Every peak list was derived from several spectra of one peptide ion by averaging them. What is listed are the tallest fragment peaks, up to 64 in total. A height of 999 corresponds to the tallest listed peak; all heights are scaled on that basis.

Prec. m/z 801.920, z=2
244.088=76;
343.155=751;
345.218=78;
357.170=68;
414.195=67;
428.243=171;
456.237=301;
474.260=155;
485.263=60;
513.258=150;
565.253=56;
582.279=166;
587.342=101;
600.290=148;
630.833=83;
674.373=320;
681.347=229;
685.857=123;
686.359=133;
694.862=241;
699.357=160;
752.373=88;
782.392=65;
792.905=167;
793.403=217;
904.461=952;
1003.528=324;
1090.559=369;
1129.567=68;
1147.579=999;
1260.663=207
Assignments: y3 (345.218), y4 (474.260), y5 (587.342), y6 (674.373), y8 (904.461), y9 (1003.528), y10 (1090.559), y11 (1147.579), y12 (1260.663), y12^2+ (630.833), y13^2+ (694.862), y14^2+ (752.373), b3 (343.155), b4 (456.237), b5 (513.258), b6 (600.290), b7 (699.357), b11 (1129.567), y13-H2O^2+ (685.857), b6-H2O (582.279), b7-H2O (681.347), b8-H2O (782.392), a4 (428.243), a5 (485.263), parent-H2O^2+ (792.905), int(N[Deamidated]Q) (244.088), int(N[Deamidated]QI) (357.170), int(N[Deamidated]QIG) (414.195), y13-H2O^2+ M+1 (686.359), parent-H2O^2+ M+1 (793.403)
Assignment: VN[Deamidated]QIGSVTESIEAVR, probability 0.90; or VNQ[Deamidated]IGSVTESIEAVR, probability 0.10
Modifications: deamidation on N2
Formula: C67H115N19O26
Cleavages seen: 11 of 14
Source protein: Enolase 1 (ENO1, P26301)
Protein's organism: Zea mays
Residues the ladder does not order: T8-E9, A13-R15

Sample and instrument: Taxon: Zea mays. The peptide ions were fragmented by CID.